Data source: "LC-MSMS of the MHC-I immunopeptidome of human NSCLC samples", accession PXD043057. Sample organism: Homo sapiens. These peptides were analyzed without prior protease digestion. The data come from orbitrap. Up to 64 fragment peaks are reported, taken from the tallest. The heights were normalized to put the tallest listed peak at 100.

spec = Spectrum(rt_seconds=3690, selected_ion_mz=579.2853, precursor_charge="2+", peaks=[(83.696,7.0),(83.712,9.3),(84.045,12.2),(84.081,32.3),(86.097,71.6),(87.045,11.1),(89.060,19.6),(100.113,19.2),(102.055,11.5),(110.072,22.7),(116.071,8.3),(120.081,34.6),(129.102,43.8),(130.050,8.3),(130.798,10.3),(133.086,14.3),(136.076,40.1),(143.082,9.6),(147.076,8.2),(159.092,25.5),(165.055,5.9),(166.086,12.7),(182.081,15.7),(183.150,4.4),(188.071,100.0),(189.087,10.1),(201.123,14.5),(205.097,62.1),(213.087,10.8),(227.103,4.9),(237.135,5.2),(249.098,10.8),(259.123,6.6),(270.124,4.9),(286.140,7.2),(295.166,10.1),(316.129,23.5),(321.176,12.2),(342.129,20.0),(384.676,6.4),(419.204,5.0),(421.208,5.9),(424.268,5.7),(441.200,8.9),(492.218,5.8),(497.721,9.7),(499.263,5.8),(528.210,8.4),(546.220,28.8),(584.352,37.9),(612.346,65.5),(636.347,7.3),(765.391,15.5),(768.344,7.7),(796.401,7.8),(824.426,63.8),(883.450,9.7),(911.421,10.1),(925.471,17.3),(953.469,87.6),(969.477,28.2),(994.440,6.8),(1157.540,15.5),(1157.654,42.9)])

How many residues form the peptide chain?
The peptide is 10 residues long.

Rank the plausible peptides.
STPRGIPDEW (high)

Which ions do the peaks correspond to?
84.045 imm. E-H2O | 86.097 imm. L/I | 102.055 imm. E | 159.092 imm. W | 189.087 b2 | 205.097 y1 | 286.140 b3 | 316.129 y2-H2O | 342.129 PDE internal | 424.268 PRGI internal | 499.263 b5 | 528.210 y4-H2O | 546.220 y4 | 584.352 a6 | 612.346 b6 | 636.347 PRGIPD internal | 824.426 b8 | 925.471 a9 | 953.469 b9 | 969.477 y8

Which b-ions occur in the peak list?
b2, b3, b5, b6, b8 and b9.